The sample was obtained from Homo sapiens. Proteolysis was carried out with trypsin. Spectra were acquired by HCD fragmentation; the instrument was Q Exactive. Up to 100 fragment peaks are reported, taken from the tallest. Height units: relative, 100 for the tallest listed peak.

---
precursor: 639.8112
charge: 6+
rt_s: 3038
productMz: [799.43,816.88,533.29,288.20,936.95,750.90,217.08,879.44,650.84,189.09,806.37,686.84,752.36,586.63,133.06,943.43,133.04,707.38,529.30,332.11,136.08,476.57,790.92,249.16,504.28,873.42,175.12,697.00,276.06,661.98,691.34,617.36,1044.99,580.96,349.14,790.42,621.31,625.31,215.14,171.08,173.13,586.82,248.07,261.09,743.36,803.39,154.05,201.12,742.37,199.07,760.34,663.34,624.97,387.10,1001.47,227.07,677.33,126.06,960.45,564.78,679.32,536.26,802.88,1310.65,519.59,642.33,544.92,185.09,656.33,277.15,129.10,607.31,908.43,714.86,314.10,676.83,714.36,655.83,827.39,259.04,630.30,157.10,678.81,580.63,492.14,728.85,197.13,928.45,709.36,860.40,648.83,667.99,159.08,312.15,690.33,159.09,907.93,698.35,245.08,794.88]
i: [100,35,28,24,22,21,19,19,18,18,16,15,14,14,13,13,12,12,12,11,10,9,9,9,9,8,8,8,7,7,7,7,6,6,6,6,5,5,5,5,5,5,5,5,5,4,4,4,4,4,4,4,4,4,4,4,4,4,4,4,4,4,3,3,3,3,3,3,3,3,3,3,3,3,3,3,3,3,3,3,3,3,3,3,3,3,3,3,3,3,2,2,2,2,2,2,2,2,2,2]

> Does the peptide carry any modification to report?
Yes (carbamidomethylation on C18).

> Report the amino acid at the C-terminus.
R (arginine).

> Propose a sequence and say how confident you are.
LYEREDHKGLMMELSEDC(+57.02)PSIQDRFHLSEIR [99%]

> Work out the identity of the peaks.
y_1 175.12, y_2 288.20, y_4 504.28, y_5 617.36, y_8++ 529.30, y_9++ 586.82, y_10++ 650.84, y_11++ 707.38, y_12++ 750.90, y_13++ 799.43, y_13+++ 533.29, y_14++ 879.44, y_14+++ 586.63, y_15++ 936.95, y_15+++ 624.97, y_16++ 1001.47, y_16+++ 667.99, y_17++ 1044.99, y_17+++ 697.00, b_2 277.15, b_5 691.34, b_6 806.37, b_7 943.43, b_8++ 536.26, b_9++ 564.78, b_10++ 621.31, b_11++ 686.84, b_12++ 752.36, b_13++ 816.88, b_13+++ 544.92, b_14++ 873.42, y_10-NH3++ 642.33, y_13-H2O++ 790.42, y_13-NH3++ 790.92, y_15-NH3++ 928.45, b_15-H2O++ 907.93, a_2 249.16, int(PS-CO) 157.10, int(LS-CO) 173.13, int(PS) 185.09, int(SE-CO) 189.09, int(SE-H2O) 199.07, int(LS) 201.12, int(SE) 217.08, int(ED-H2O) 227.07, int(ED) 245.08, int(DC(+57.02)-CO) 248.07, int(ME) 261.09, int(DC(+57.02)) 276.06, int(SED-H2O) 314.10, int(SED) 332.11, int(SEDC(+57.02)) 492.14, imm(C(cam)) 133.04, imm(Y) 136.08, y_15+++ 13C 625.31, b_15-H2O++ 13C 908.43

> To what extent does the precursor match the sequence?
m/z calculated: 639.8068. Resulting error: +6.9 ppm.

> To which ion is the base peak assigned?
That's y_13++ at m/z 799.43, in other words the last 13 residues (PSIQDRFHLSEIR), charge 2+.

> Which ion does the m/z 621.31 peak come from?
Identity of m/z 621.31: b_10++ - the first 10 residues (LYEREDHKGL), charge 2+.

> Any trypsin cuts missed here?
The count is 3, after R4, K8 and R24.